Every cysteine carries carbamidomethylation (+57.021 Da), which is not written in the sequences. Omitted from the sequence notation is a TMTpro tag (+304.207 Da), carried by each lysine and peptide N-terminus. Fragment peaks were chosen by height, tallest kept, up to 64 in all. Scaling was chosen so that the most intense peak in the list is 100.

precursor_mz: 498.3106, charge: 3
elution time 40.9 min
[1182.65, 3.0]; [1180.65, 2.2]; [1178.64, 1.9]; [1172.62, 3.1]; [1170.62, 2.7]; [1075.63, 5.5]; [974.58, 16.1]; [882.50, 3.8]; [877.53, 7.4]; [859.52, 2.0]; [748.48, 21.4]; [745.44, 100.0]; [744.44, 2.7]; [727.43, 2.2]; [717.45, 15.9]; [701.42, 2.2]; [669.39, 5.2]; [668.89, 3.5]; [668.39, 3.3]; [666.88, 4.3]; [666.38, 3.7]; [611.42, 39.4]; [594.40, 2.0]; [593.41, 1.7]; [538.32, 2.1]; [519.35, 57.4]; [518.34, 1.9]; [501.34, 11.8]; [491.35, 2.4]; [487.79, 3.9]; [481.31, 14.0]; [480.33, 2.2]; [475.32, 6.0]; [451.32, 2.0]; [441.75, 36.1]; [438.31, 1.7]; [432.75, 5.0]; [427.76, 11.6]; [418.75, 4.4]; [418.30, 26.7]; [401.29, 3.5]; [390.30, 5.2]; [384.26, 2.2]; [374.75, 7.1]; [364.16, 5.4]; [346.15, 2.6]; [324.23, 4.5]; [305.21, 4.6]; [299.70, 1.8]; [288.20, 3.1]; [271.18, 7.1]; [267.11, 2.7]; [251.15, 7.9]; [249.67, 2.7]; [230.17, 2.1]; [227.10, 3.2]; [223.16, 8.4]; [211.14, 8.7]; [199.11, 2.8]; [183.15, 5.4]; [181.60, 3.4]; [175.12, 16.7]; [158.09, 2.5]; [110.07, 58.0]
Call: LTPEHLPLLR
Confidence: 99%
Close rivals: n/a
Modifications: only the fixed ones; Chemical formula: C63[13C]7H118N16[15N]2O17; Mass error: +0.1 ppm; Intensity explained: 88%; Backbone bonds with an ion: 9 of 9; Protein's organism: Mus musculus
Assignments: H immonium at 110.07 | y1-NH3 at 158.09 | y1 at 175.12 | internal LP-CO at 183.15 | internal TP at 199.11 | internal LP at 211.14 | internal HL-CO at 223.16 | internal PE at 227.10 | y4(2+) at 249.67 | internal HL at 251.15 | internal EH at 267.11 | y2-NH3 at 271.18 | y2 at 288.20 | tag ion at 305.21 | internal LPL at 324.23 | internal PEH-H2O at 346.15 | internal PEH at 364.16 | y6(2+) at 374.75 | y3-NH3 at 384.26 | a1 at 390.30 | y3 at 401.29 | b1 at 418.30 | b5-H2O(2+) at 432.75 | b5(2+) at 441.75 | y4-H2O at 480.33 | y4-NH3 at 481.31 | y8(2+) at 487.79 | a2 at 491.35 | b2-H2O at 501.34 | b2 at 519.35 | y9(2+) at 538.32 | y5-NH3 at 594.40 | y5 at 611.42 | a4 at 717.45 | b4-H2O at 727.43 | b4 at 745.44 | y6 at 748.48 | y7-H2O at 859.52 | y7 at 877.53 | b5 at 882.50 | y8 at 974.58 | y9 at 1075.63

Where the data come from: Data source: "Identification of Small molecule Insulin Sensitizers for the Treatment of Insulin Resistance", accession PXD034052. The sample analysed here came from Mus musculus. The sample: multiplex: pooled TMTpro-16plex channels of mixed experimental conditions. The peptides come from proteins digested with trypsin. Data were collected with HCD fragmentation on Orbitrap Eclipse.